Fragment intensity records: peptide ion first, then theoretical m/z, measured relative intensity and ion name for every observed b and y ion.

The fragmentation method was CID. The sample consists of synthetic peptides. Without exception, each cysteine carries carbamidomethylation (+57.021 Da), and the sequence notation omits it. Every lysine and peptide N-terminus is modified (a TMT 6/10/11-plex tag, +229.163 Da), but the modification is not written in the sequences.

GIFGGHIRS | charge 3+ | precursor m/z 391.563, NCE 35
- 256.651; 60 = y4++
- 262.151; 21 = y2
- 285.161; 35 = y5++
- 287.192; 8 = b1
- 313.672; 44 = y6++
- 375.235; 100 = y3
- 399.727; 17 = b6++
- 400.276; 81 = b2
- 443.748; 17 = y8++
- 456.269; 4 = b7++
- 512.294; 25 = y4
- 547.344; 25 = b3
- 569.315; 17 = y5
- 604.366; 23 = b4
- 626.337; 35 = y6
- 661.387; 58 = b5

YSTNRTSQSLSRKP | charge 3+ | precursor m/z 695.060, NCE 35
- 393.234; 31 = b1
- 415.276; 6 = y5++
- 426.232; 31 = b5++
- 458.793; 12 = y6++
- 473.328; 50 = y2
- 480.266; 19 = b2
- 566.338; 12 = y8++
- 581.313; 19 = b3
- 584.301; 25 = b8++
- 616.862; 94 = y9++
- 627.817; 25 = b9++
- 629.430; 19 = y3
- 684.359; 81 = b10++
- 716.462; 6 = y4
- 727.875; 12 = b11++
- 751.934; 12 = y11++
- 802.458; 19 = y12++
- 805.926; 100 = b12++
- 829.546; 25 = y5
- 845.974; 62 = y13++
- 851.457; 12 = b5
- 916.578; 31 = y6
- 984.555; 19 = b13++
- 1131.668; 12 = y8
- 1232.716; 19 = y9

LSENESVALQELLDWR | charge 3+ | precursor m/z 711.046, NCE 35
- 295.158; 13 = y4++
- 343.254; 20 = b1
- 361.198; 57 = y2
- 416.222; 20 = y6++
- 430.286; 7 = b2
- 476.225; 93 = y3
- 536.793; 17 = y8++
- 559.329; 17 = b3
- 572.311; 30 = y9++
- 589.309; 83 = y4
- 621.846; 33 = y10++
- 665.362; 43 = y11++
- 673.372; 63 = b4
- 702.393; 67 = y5
- 729.883; 10 = y12++
- 786.904; 30 = y13++
- 802.414; 20 = b5
- 831.436; 40 = y6
- 851.426; 17 = y14++
- 889.446; 13 = b6
- 894.942; 30 = y15++
- 959.495; 30 = y7
- 988.515; 100 = b7
- 1059.552; 23 = b8
- 1072.579; 7 = y8
- 1143.616; 7 = y9
- 1172.636; 20 = b9
- 1300.695; 7 = b10

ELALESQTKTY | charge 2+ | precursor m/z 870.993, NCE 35
- 359.213; 30 = b1
- 472.297; 33 = b2
- 543.334; 76 = b3
- 599.829; 3 = y8++
- 640.387; 17 = y3
- 656.418; 41 = b4
- 691.890; 2 = y10++
- 729.932; 100 = b9++
- 741.434; 26 = y4
- 780.456; 60 = b10++
- 785.461; 54 = b5
- 872.493; 2 = b6
- 956.525; 66 = y6
- 1000.551; 14 = b7
- 1085.568; 48 = y7
- 1101.599; 11 = b8
- 1198.652; 43 = y8
- 1269.689; 38 = y9
- 1382.773; 26 = y10

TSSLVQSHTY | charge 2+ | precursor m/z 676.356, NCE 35
- 283.129; 2 = y2
- 331.218; 1 = b1
- 418.250; 2 = b2
- 420.188; 4 = y3
- 505.282; 5 = b3
- 507.220; 5 = y4
- 535.296; 15 = b8++
- 585.819; 100 = b9++
- 618.366; 6 = b4
- 635.278; 5 = y5
- 717.434; 13 = b5
- 734.347; 1 = y6
- 845.493; 16 = b6
- 847.431; 2 = y7
- 932.525; 15 = b7
- 934.463; 2 = y8
- 1069.584; 3 = b8

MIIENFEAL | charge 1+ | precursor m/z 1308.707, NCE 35
- 474.295; 15 = b2
- 587.379; 19 = b3
- 716.421; 29 = b4
- 830.464; 35 = b5
- 977.533; 48 = b6
- 1106.575; 100 = b7
- 1177.612; 99 = b8

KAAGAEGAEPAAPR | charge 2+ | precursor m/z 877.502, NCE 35
- 272.172; 4 = y2
- 343.209; 3 = y3
- 414.246; 1 = y4
- 511.299; 100 = y5
- 513.254; 1 = y11++
- 522.316; 4 = b7++
- 557.835; 10 = b8++
- 587.428; 34 = b1
- 622.356; 29 = b9++
- 640.341; 4 = y6
- 658.465; 19 = b2
- 670.882; 11 = b10++
- 706.401; 25 = b11++
- 711.378; 1 = y7
- 729.502; 14 = b3
- 741.919; 10 = b12++
- 768.400; 51 = y8
- 786.524; 10 = b4
- 790.446; 4 = b13++
- 857.561; 11 = b5
- 897.442; 6 = y9
- 968.480; 6 = y10
- 986.604; 43 = b6
- 1025.501; 18 = y11
- 1043.625; 4 = b7
- 1096.538; 22 = y12
- 1114.662; 17 = b8
- 1167.575; 40 = y13
- 1243.705; 93 = b9
- 1411.795; 7 = b11
- 1482.832; 15 = b12
- 1579.884; 4 = b13

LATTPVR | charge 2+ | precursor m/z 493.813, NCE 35
- 175.119; 51 = y1
- 274.187; 1 = y2
- 343.254; 41 = b1
- 371.240; 14 = y3
- 414.291; 25 = b2
- 472.288; 79 = y4
- 515.339; 22 = b3
- 573.336; 30 = y5
- 616.387; 100 = b4
- 644.373; 78 = y6
- 713.440; 4 = b5
- 812.508; 78 = b6

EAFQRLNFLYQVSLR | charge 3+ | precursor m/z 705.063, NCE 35
- 288.203; 4 = y2
- 359.213; 20 = b1
- 375.235; 7 = y3
- 430.250; 15 = b2
- 431.243; 17 = b5++
- 474.303; 11 = y4
- 487.785; 4 = b6++
- 513.293; 1 = y8++
- 544.806; 10 = b7++
- 570.314; 1 = y9++
- 577.318; 24 = b3
- 602.362; 18 = y5
- 618.340; 27 = b8++
- 626.856; 1 = y10++
- 674.882; 60 = b9++
- 756.414; 46 = b10++
- 765.425; 48 = y6
- 768.936; 2 = y12++
- 820.443; 100 = b11++
- 842.470; 11 = y13++
- 861.478; 8 = b5
- 869.978; 26 = b12++
- 878.509; 86 = y7
- 913.494; 46 = b13++
- 970.036; 17 = b14++
- 974.562; 1 = b6
- 1025.578; 14 = y8
- 1088.605; 1 = b7
- 1139.621; 12 = y9
- 1235.673; 2 = b8
- 1252.705; 13 = y10
- 1348.757; 3 = b9
- 1511.821; 2 = b10

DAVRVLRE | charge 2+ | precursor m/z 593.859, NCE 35
- 345.197; 8 = b1
- 421.764; 24 = y7++
- 442.282; 2 = b6++
- 515.303; 2 = b3
- 516.314; 3 = y4
- 520.332; 100 = b7++
- 842.521; 6 = y7
- 883.556; 2 = b6

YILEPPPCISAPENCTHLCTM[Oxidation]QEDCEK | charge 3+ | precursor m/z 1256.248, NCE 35
- 376.276; 4 = y1
- 393.234; 8 = b1
- 505.318; 3 = y2
- 506.318; 10 = b2
- 619.402; 14 = b3
- 665.349; 13 = y3
- 723.299; 4 = y9++
- 748.444; 71 = b4
- 780.376; 5 = y4
- 845.497; 8 = b5
- 848.371; 3 = y11++
- 898.894; 3 = y12++
- 909.419; 3 = y5
- 942.550; 1 = b6
- 978.910; 3 = y13++
- 1037.477; 4 = y6
- 1039.603; 1 = b7
- 1105.035; 9 = b17++
- 1148.979; 28 = y16++
- 1161.577; 12 = b18++
- 1184.512; 8 = y7
- 1199.633; 3 = b8
- 1228.013; 12 = y18++
- 1241.592; 3 = b19++
- 1284.555; 3 = y19++
- 1285.560; 3 = y8
- 1292.116; 3 = b20++
- 1312.717; 4 = b9
- 1365.634; 1 = b21++
- 1399.749; 4 = b10
- 1413.097; 6 = y21++
- 1429.663; 8 = b22++
- 1445.591; 10 = y9
- 1461.624; 17 = y22++
- 1470.786; 14 = b11
- 1494.184; 8 = b23++
- 1510.150; 100 = y23++
- 1551.698; 8 = b24++
- 1558.675; 6 = y10
- 1574.671; 6 = y24++
- 1631.213; 8 = y25++
- 1687.755; 5 = y26++
- 1695.734; 4 = y11
- 1696.882; 5 = b13
- 1796.781; 3 = y12

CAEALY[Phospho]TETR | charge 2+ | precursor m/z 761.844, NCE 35
- 276.167; 65 = y2
- 375.147; 2 = y5++
- 390.201; 44 = b1
- 405.209; 4 = y3
- 461.238; 35 = b2
- 506.257; 12 = y4
- 590.281; 100 = b3
- 661.318; 55 = b4
- 749.287; 24 = y5
- 774.402; 42 = b5
- 862.371; 20 = y6
- 933.408; 86 = y7
- 1017.431; 29 = b6
- 1062.450; 12 = y8
- 1118.479; 5 = b7
- 1133.487; 33 = y9
- 1247.522; 95 = b8
- 1348.569; 16 = b9

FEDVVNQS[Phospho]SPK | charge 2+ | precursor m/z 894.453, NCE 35
- 376.276; 49 = y1
- 377.239; 14 = b1
- 473.328; 62 = y2
- 485.234; 1 = y6++
- 506.281; 16 = b2
- 534.768; 2 = y7++
- 560.361; 55 = y3
- 621.308; 100 = b3
- 706.337; 36 = y10++
- 720.377; 31 = b4
- 727.359; 29 = y4
- 819.445; 51 = b5
- 855.417; 20 = y5
- 933.488; 22 = b6
- 969.460; 13 = y6
- 1061.547; 30 = b7
- 1068.529; 9 = y7
- 1167.597; 30 = y8
- 1228.545; 1 = b8
- 1282.624; 7 = y9
- 1315.577; 3 = b9
- 1411.667; 5 = y10
- 1412.630; 15 = b10